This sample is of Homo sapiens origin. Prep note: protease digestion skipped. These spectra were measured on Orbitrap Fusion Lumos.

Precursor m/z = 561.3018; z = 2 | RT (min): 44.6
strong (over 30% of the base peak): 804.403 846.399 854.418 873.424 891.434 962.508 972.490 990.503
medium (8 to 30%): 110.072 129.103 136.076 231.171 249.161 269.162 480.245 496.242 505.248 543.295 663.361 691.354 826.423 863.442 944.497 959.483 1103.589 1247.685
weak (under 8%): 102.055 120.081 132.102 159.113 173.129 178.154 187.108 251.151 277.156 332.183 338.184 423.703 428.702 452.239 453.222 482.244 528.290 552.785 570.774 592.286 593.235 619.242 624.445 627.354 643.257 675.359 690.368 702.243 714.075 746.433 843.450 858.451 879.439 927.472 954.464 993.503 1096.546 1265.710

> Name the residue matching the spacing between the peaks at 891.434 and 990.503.
It works out to 99.069, which fits valine (V) (residue mass 99.068).

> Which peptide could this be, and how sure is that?
KRNEFESVL
Certainty: 99%

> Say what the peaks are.
102.055 E immonium | 120.081 F immonium | 132.102 y1+ | 231.171 y2+ | 338.184 b5++ | 528.290 b4+ | 552.785 precursor-NH3++ | 675.359 b5+ | 804.403 b6+ | 863.442 a7+ | 873.424 b7-H2O+ | 891.434 b7+ | 962.508 a8+ | 972.490 b8-H2O+ | 990.503 b8+ | 993.503 y8+